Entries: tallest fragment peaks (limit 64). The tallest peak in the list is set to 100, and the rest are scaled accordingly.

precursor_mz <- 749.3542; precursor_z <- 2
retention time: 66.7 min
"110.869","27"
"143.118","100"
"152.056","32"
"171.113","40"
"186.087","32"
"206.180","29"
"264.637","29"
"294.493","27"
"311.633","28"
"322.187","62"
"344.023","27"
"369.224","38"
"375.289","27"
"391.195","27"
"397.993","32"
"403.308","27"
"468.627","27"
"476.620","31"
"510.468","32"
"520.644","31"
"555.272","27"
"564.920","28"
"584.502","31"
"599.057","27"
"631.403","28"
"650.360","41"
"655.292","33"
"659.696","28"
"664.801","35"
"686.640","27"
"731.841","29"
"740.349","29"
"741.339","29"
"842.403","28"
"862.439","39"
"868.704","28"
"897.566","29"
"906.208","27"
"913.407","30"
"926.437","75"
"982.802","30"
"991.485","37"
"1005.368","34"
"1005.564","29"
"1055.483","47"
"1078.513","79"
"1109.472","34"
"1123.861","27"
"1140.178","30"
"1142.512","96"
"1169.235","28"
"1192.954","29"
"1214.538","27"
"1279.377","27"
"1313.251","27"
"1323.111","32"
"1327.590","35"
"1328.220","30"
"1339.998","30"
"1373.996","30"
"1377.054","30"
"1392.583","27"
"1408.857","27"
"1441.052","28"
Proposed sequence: GIGQSEEM(ox)NTLFR, near certain, 99%
Modifications: oxidation on M8
Molecular formula: C62H100N18O23S
Calculated mass: 1496.6929 Da
Cleavages seen: 6 of 12
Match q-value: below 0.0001
Protein match: HTH La-type RNA-binding domain-containing protein (CHLRE_10g441200v5, A0A2K3DAI3)
Residues: 856-868
Organism: Chlamydomonas reinhardtii
Annotation: 322.19 [y2 +FR]; 650.36 [y5 +NTL]; 926.44 [y7 +EM(ox)]; 1055.48 [y8 +E]; 1142.51 [y9 +S]; 1327.59 [y11 +GQ]; 171.11 [b2 +GI]; 862.44 [y7-CH4SO]; 991.49 [y8-CH4SO]; 1078.51 [y9-CH4SO]; 655.29 [y11-H2O++]; 143.12 [a2]; 740.35 [p-H2O++]

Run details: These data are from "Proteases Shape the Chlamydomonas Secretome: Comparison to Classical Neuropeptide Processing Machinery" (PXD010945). The sample was obtained from Chlamydomonas reinhardtii. The sample: material: soluble secretome of mating gametes; extract: SDS-PAGE gel slice, tryptic digest. Digested with trypsin. These spectra were measured on Orbitrap Fusion.